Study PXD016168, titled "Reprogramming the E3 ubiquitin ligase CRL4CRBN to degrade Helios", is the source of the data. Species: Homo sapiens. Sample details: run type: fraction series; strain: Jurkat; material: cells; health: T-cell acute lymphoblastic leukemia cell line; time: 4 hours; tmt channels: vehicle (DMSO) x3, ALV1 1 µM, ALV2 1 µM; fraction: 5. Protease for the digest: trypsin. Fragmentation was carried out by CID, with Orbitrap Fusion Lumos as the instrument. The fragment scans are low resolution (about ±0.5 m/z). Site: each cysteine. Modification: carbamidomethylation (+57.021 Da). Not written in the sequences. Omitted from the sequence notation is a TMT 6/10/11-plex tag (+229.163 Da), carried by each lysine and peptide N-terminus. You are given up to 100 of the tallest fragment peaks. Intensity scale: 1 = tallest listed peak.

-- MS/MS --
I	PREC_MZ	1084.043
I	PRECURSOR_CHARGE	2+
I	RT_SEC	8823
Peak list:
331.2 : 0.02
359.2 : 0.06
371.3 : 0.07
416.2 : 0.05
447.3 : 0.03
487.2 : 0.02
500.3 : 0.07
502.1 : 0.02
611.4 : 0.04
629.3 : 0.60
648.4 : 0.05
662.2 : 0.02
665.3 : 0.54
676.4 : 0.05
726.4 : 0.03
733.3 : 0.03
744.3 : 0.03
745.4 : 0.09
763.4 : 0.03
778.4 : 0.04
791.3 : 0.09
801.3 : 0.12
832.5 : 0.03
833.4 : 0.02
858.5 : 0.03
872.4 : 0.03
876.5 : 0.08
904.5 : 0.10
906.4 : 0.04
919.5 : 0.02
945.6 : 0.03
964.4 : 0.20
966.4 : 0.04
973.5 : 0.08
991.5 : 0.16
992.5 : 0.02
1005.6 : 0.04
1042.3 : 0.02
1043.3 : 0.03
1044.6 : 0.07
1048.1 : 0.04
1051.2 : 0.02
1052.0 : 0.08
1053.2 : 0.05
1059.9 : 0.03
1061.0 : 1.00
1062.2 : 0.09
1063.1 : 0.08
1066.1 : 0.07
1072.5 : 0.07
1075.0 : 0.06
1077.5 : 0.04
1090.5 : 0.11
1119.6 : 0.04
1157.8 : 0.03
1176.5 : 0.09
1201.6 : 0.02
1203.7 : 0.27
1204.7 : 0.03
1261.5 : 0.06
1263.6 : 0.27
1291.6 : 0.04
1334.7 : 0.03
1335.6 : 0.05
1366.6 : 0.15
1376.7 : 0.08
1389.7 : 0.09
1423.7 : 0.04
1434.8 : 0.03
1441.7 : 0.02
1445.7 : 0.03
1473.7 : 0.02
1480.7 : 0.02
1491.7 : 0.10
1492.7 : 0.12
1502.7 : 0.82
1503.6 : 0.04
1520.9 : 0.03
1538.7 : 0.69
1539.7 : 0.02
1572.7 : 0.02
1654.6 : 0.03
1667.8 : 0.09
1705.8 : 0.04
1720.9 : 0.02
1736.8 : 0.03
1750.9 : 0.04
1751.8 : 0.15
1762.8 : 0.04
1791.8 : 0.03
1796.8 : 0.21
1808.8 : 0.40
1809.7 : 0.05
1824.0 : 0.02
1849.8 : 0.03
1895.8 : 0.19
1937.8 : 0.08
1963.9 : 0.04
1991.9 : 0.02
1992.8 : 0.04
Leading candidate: EGPYS(+27.99)ISVLYGDEEVPR (prob. 0.45); else EGPYSIS(+27.99)VLYGDEEVPR (prob. 0.40)
These differ only in where the modification sits.
From protein: Filamin-A (FLNA, P21333); Organism: Homo sapiens; Neutral mass: 2166.071 Da
Ions assigned (first sequence): 1538.7 -> b12 | 629.3 -> y5 | 1808.8 -> y16 | 1263.6 -> y11 | 1203.7 -> b9 | 1796.8 -> b14 | 964.4 -> y8 | 1895.8 -> b15 | 991.5 -> b7 | 1366.6 -> b10 | 1751.8 -> y15 | 801.3 -> y7 | 1090.5 -> b8 | 1491.7 -> y13 | 904.5 -> b6 | 1176.5 -> y10 | 1667.8 -> b13 | 791.3 -> b5 | 1376.7 -> y12 | 973.5 -> b7-H2O | 500.3 -> y4 | 1072.5 -> b8-H2O | 371.3 -> y3 | 359.2 -> b1 | 1075.0 -> p-H2O++ | 416.2 -> b2 | 648.4 -> a4 | 1809.7 -> y16 isotope | 676.4 -> b4 | 1992.8 -> b16 | 1077.5 -> y9 | 1423.7 -> b11 | 763.4 -> a5 | 726.4 -> y6-H2O | 1791.8 -> y16-NH3 | 1204.7 -> b9 isotope | 744.3 -> y6 | 1473.7 -> y13-H2O | 992.5 -> b7 isotope | 1539.7 -> b12 isotope | 331.2 -> a1